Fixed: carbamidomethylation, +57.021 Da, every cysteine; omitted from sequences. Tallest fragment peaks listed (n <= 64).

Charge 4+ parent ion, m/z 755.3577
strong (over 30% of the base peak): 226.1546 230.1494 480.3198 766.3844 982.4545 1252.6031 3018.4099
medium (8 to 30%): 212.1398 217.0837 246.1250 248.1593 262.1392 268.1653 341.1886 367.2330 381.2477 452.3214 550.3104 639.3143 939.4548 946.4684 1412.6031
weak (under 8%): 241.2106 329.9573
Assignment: APRPQSEESWDEEDKRNYPSLELDK (prob. 60%); alternatively other (prob. 40%)
Neutral mass: 3017.402 Da
Peaks accounted for: 262.14 -> y2; 550.31 -> b5; 766.38 -> b7; 982.45 -> b9; 1412.60 -> b12; 3018.41 -> prec

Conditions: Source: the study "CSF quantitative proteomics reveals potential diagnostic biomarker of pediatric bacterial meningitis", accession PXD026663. Taxon: Homo sapiens. The sample: material: cerebrospinal fluid. Enzymatic digestion was performed using trypsin. Spectra from Q Exactive. Peaks come from MaxQuant's processed lists, in which most multiply charged fragments are given as 1+.